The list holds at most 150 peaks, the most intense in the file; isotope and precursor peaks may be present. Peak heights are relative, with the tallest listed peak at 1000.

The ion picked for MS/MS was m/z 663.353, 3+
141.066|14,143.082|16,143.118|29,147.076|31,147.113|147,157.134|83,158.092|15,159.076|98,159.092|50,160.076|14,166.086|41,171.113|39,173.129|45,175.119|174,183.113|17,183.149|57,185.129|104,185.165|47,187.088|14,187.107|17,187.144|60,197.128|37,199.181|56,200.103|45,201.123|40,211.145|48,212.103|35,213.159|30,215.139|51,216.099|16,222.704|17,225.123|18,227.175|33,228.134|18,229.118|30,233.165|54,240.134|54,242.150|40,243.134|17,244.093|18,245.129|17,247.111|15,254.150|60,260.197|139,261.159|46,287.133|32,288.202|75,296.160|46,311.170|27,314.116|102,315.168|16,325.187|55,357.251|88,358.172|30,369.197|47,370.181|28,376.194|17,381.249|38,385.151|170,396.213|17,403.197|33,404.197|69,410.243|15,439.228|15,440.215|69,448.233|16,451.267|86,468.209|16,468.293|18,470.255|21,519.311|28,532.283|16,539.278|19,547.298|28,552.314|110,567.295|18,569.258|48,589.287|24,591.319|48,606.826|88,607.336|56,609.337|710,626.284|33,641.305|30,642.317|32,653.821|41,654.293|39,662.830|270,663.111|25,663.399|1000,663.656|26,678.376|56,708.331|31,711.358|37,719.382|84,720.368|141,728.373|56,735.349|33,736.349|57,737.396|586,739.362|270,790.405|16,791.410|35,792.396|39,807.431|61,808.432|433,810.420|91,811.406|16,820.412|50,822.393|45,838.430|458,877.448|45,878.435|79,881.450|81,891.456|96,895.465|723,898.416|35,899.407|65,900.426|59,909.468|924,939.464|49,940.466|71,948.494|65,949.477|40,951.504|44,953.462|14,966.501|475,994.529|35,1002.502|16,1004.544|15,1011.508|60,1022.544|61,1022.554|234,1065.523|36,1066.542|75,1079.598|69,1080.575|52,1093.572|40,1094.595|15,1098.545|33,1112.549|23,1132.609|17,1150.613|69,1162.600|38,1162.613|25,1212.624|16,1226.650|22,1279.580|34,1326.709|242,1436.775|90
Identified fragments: {"141.066": "internal-AS-H2O", "143.118": "internal-GL-CO", "157.134": "internal-AL-CO", "158.092": "y1-NH3+", "159.076": "internal-AS", "171.113": "internal-GL", "175.119": "y1+", "185.129": "internal-AL", "185.165": "internal-LV-CO", "200.103": "internal-AQ", "213.159": "internal-LV", "240.134": "b2+", "287.133": "internal-SAQ", "288.202": "y2+", "358.172": "internal-ASAQ", "369.197": "y6++", "370.181": "b7++", "439.228": "y8-H2O++", "440.215": "b4+", "448.233": "y8++", "451.267": "y3+", "547.298": "b11++", "552.314": "y4+", "569.258": "b5+", "591.319": "y5-H2O+", "609.337": "y5+", "626.284": "b6+", "719.382": "y6-H2O+", "720.368": "y6-NH3+", "737.396": "y6+", "739.362": "b7+", "791.410": "y7-NH3+", "808.432": "y7+", "838.430": "b8+", "877.448": "y8-H2O+", "878.435": "y8-NH3+", "891.456": "b9-H2O+", "895.465": "y8+", "909.468": "b9+", "948.494": "y9-H2O+", "949.477": "y9-NH3+", "966.501": "y9+", "994.529": "precursor++", "1004.544": "b10-H2O+", "1022.554": "b10+", "1132.609": "y11-H2O+", "1150.613": "y11+", "1162.600": "b12-H2O+"}
Rank 1: (pyro)-QKEAEGLVALASAQGTYLR 99%
Modified residues: cyclisation to pyroglutamate on the N-terminus; Molecular formula: C87H142N24O29; Calculated mass: 1987.0375 Da; Share of listed intensity explained: 55%; Order taken from the database: Q1-K2, E3-A4

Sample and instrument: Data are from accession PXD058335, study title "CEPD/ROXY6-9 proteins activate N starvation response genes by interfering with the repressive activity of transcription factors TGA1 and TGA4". In terms of species, the sample is from Arabidopsis thaliana. Recorded for this sample: strain: Col-0; material: root; treatment: biotin 150 µM, 1 h; extract: streptavidin pull-down of biotinylated proteins. The protease used was trypsin. Data acquired on Q Exactive HF. Fragments with a clear isotope pattern were recalculated as singly charged ions.